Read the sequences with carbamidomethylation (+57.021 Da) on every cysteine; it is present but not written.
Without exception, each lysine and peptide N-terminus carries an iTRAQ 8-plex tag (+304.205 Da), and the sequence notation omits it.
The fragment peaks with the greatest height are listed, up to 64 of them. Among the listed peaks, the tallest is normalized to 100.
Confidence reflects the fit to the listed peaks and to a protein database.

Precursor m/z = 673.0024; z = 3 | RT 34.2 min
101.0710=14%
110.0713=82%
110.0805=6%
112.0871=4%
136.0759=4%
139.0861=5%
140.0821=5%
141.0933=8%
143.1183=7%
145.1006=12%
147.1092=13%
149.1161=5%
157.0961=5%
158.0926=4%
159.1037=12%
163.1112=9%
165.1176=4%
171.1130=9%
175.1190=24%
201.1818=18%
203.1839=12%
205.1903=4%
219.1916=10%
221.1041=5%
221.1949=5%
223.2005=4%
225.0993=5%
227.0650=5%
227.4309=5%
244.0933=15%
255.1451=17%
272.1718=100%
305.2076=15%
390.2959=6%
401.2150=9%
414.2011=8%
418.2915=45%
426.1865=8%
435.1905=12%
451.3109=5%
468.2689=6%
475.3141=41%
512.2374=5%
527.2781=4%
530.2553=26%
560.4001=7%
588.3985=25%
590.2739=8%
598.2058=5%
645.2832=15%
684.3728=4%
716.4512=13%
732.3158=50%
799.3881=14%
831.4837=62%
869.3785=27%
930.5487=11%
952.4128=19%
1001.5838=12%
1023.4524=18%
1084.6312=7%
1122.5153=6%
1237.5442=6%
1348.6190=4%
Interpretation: IGLQDVAM(+15.99)HSDEEPR (confident, 99%)
Modified residues: oxidation on M8
Chemical formula: C77[13C]7H137N24[15N]O30S
Calculated mass: 2015.9889 Da
Mass error: -1.8 ppm
Backbone bonds with an ion: 14 of 14
Explained peaks:
101.0710=14% [Imm-Q]
110.0713=82% [Imm-H]
110.0805=6% [?]
112.0871=4% [Imm-R-17]
136.0759=4% [?]
139.0861=5% [?]
140.0821=5% [?]
141.0933=8% [?]
143.1183=7% [internal GL-28]
145.1006=12% [?]
147.1092=13% [?]
149.1161=5% [?]
157.0961=5% [?]
158.0926=4% [y1-17]
159.1037=12% [?]
163.1112=9% [?]
165.1176=4% [?]
171.1130=9% [internal GL]
175.1190=24% [y1]
201.1818=18% [?]
203.1839=12% [?]
205.1903=4% [?]
219.1916=10% [?]
221.1041=5% [?]
221.1949=5% [?]
223.2005=4% [?]
225.0993=5% [internal HS]
227.0650=5% [?]
227.4309=5% [?]
244.0933=15% [internal QD]
255.1451=17% [y2-17]
272.1718=100% [y2]
305.2076=15% [?]
390.2959=6% [a1]
401.2150=9% [y3]
414.2011=8% [?]
418.2915=45% [b1]
426.1865=8% [y7-18^2+]
435.1905=12% [y7^2+]
451.3109=5% [?]
468.2689=6% [?]
475.3141=41% [b2]
512.2374=5% [y4-18]
527.2781=4% [?]
530.2553=26% [y4]
560.4001=7% [a3]
588.3985=25% [b3]
590.2739=8% [?]
598.2058=5% [?]
645.2832=15% [y5]
684.3728=4% [?]
716.4512=13% [b4]
732.3158=50% [y6]
799.3881=14% [?]
831.4837=62% [b5]
869.3785=27% [y7]
930.5487=11% [b6]
952.4128=19% [y8-64]
1001.5838=12% [b7]
1023.4524=18% [y9-64]
1084.6312=7% [b8-64]
1122.5153=6% [y10-64]
1237.5442=6% [y11-64]
1348.6190=4% [?]

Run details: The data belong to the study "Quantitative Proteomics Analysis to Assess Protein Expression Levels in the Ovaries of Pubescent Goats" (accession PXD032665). The analysed material came from Capra hircus. Sample conditions: strain: Anhui white goat; material: ovary; itraq mix: prepubertal and pubertal ovaries. Digested with trypsin. The instrument in this experiment was Q Exactive HF.